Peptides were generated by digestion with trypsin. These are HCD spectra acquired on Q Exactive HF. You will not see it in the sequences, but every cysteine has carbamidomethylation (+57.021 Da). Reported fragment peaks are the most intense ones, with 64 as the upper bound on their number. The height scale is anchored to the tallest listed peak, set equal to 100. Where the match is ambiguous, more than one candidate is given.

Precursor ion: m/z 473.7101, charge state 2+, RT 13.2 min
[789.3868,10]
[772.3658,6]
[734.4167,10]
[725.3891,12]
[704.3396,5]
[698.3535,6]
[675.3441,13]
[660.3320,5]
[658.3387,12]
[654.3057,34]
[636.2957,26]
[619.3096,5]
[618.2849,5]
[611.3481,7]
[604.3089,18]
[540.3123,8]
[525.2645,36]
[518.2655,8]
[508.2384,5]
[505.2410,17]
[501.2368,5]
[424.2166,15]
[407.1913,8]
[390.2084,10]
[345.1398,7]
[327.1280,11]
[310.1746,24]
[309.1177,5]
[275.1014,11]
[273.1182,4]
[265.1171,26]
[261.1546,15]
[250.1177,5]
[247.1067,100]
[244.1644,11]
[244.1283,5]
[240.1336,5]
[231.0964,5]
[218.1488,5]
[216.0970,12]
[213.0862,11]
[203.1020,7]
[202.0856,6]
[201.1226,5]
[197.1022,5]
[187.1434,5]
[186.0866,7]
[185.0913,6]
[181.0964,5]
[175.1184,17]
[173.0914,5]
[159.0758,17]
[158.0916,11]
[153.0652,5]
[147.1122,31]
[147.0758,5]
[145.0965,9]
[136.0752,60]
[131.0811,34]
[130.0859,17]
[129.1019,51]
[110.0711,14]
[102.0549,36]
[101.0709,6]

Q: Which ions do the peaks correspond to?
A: y1 (147.1122) | y2 (310.1746) | y3 (424.2166) | y4 (525.2645) | y5 (654.3057) | y1-H2O (129.1019) | y1-NH3 (130.0859) | y3-NH3 (407.1913) | y4-NH3 (508.2384) | y5-H2O (636.2957) | b2-H2O (275.1014) | a1 (102.0549) | a2 (265.1171) | internal ETN-H2O (327.1280) | internal ETN (345.1398) | Imm-Y (136.0752)

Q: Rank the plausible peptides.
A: EYETNYK
Est. probability: 99%

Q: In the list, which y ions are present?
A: y1, y2, y3, y4 and y5.